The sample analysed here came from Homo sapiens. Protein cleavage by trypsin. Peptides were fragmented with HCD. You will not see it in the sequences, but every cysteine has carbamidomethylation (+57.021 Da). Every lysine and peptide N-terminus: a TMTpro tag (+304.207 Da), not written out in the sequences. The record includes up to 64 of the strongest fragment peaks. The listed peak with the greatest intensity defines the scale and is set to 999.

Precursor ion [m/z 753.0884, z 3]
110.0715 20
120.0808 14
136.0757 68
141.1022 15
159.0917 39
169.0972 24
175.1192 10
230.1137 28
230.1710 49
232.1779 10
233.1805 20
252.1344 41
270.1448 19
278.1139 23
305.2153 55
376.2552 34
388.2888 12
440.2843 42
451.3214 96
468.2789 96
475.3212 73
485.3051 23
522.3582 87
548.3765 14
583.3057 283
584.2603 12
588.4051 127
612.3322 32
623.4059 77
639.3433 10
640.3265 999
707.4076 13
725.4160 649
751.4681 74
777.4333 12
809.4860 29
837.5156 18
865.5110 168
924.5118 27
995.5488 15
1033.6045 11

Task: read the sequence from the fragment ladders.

The precursor m/z of 753.0884 at charge 3+ translates to a neutral mass of 2256.243 Da.

y fragments, read from the C-terminus, starting with one water and one proton (19.018):
y1 451.3214: +432.3036 = K(+304.21)
y2 522.3582: +71.0368 = A
y3 623.4059: +101.0477 = T
y4 809.4860: +186.0801 = W
y5 924.5118: +115.0258 = D
y6 995.5488: +71.0370 = A
The gap from the last y ion to the whole peptide (MH+) is 1261.70, which corresponds to an unresolved gap

With a proton (1.007) as the starting point, the b ladder from the N-terminus reads:
b1 376.2552: +375.2479 = A with the terminal +304.21
b2 475.3212: +99.0660 = V
b3 588.4051: +113.0839 = L/I
b4 751.4681: +163.0630 = Y
b5 865.5110: +114.0429 = N
b7 1033.6045: +168.0935 = a mass that would fit A + P

b 1033.6045 plus y 995.5488 differs from the neutral mass plus two protons by 229.10 = a mass that would fit Q + T

The steps fix AVLYN{168.0935}{229.10}ADWTAK, where a mass stands for residues that they leave open. Leu and Ile weigh the same, so both are written L.

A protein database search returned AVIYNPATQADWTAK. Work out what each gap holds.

168.0935 Da is PA, whose residues add up to 168.090.
229.10 Da is TQ, whose residues add up to 229.106.
Total: 2256.240 Da calculated, 2256.243 Da from the precursor.

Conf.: 99%
Peak labels: b5 865.5110; b3 588.4051; y1 451.3214; y2 522.3582; y3 623.4059; b4 751.4681; b2 475.3212; immonium Y 136.0757; intact tag 305.2153; PAT-H2O internal 252.1344; immonium W 159.0917; b1 376.2552; y4 809.4860; y5 924.5118; PAT internal 270.1448; a5 837.5156; y6 995.5488; b7 1033.6045; y9-H2O++ 639.3433